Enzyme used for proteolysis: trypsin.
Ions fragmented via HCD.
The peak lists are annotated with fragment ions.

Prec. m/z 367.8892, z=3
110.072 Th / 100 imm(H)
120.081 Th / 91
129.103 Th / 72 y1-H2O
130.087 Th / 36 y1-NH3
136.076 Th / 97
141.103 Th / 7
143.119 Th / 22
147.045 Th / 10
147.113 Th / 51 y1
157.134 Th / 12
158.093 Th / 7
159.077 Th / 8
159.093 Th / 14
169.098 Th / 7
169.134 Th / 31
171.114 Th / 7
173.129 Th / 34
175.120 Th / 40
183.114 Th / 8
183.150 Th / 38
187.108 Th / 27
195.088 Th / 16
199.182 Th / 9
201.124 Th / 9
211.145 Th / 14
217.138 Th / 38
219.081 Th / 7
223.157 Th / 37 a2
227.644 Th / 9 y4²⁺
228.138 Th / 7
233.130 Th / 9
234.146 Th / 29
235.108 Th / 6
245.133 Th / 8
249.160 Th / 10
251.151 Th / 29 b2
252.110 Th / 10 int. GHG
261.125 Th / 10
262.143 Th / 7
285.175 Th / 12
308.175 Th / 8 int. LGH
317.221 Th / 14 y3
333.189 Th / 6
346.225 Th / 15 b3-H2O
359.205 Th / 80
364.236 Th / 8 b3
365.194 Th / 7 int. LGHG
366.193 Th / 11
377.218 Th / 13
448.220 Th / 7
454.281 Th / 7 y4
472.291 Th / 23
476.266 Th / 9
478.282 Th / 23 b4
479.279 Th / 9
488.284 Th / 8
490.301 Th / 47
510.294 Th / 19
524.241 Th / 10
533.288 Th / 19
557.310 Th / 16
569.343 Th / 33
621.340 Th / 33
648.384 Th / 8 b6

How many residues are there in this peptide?
10 residues long.

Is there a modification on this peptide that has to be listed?
No reportable modification.

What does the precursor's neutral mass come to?
The value is 1100.646 Da, the product of (m/z − 1.00728) and 3.

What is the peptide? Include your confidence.
HILNLGHGIK, 99%

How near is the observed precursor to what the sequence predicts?
Computed m/z 367.8891, giving +0.3 ppm error.

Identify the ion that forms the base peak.
Assignment for m/z 110.072: imm(H), i.e. the immonium ion of histidine.

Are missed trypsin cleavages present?
No, none.